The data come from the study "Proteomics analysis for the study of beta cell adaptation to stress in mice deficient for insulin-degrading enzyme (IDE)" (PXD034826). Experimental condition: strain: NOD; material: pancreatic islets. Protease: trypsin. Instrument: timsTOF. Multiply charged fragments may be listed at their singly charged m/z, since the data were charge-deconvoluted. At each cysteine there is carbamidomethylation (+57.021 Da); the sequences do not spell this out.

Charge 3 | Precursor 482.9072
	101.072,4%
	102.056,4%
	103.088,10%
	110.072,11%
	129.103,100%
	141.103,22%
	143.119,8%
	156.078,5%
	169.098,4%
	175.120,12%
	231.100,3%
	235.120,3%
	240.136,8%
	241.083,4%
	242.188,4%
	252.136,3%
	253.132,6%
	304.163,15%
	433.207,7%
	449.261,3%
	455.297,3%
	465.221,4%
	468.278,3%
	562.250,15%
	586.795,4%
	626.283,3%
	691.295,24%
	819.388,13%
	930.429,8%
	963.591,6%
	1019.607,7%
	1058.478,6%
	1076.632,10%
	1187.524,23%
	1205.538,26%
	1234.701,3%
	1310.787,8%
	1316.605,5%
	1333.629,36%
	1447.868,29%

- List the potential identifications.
  #1 LKEEQKEEEER | 99%

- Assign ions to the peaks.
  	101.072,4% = Imm-Q
	102.056,4% = Imm-E
	103.088,10% = n/a
	110.072,11% = n/a
	129.103,100% = n/a
	141.103,22% = n/a
	143.119,8% = n/a
	156.078,5% = n/a
	169.098,4% = n/a
	175.120,12% = y1
	231.100,3% = n/a
	235.120,3% = n/a
	240.136,8% = n/a
	241.083,4% = n/a
	242.188,4% = b2
	252.136,3% = n/a
	253.132,6% = n/a
	304.163,15% = y2
	433.207,7% = y3
	449.261,3% = n/a
	455.297,3% = n/a
	465.221,4% = y7-H2O²⁺
	468.278,3% = n/a
	562.250,15% = y4
	586.795,4% = n/a
	626.283,3% = n/a
	691.295,24% = y5
	819.388,13% = y6
	930.429,8% = y7-NH3
	963.591,6% = n/a
	1019.607,7% = n/a
	1058.478,6% = y8-H2O
	1076.632,10% = n/a
	1187.524,23% = y9-H2O
	1205.538,26% = y9
	1234.701,3% = n/a
	1310.787,8% = n/a
	1316.605,5% = y10-NH3
	1333.629,36% = y10
	1447.868,29% = n/a

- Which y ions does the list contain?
  y1, y2, y3, y4, y5, y6, y9 and y10.